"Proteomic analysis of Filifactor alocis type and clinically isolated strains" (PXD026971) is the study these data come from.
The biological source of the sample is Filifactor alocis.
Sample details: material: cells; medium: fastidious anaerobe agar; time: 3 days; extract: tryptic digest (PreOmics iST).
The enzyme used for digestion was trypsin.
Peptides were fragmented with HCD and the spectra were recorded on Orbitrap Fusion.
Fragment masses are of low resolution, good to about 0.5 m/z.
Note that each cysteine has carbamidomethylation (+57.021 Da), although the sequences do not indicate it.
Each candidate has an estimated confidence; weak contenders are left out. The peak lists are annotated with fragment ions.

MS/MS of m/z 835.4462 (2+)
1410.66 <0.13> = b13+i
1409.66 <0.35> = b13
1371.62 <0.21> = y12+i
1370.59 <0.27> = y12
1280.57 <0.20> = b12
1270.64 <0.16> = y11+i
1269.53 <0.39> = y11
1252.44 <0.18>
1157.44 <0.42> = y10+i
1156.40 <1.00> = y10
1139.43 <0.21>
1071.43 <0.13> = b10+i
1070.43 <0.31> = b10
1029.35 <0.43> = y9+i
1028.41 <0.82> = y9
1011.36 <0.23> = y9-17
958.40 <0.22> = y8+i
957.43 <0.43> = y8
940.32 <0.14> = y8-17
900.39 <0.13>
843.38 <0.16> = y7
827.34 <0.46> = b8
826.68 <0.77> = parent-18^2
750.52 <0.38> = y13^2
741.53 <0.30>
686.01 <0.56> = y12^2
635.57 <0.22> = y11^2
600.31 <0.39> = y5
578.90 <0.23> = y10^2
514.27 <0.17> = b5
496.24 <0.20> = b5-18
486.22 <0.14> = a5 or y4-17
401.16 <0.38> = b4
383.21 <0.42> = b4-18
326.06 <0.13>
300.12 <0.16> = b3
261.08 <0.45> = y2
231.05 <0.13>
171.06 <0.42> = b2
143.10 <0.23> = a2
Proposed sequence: AVETLQANSRPIENK (prob. 99%)
PTMs: none
Calculated monoisotopic mass: 1668.8795 Da
Precursor error: -1.0 ppm
Backbone bonds with an ion: 10 of 14
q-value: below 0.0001
Source protein: Chaperonin GroEL (groEL, D6GT67)
Position in protein: 126-140
Residues the ladder does not order: A1-V2, S9-R10, P11-I12, N14-K15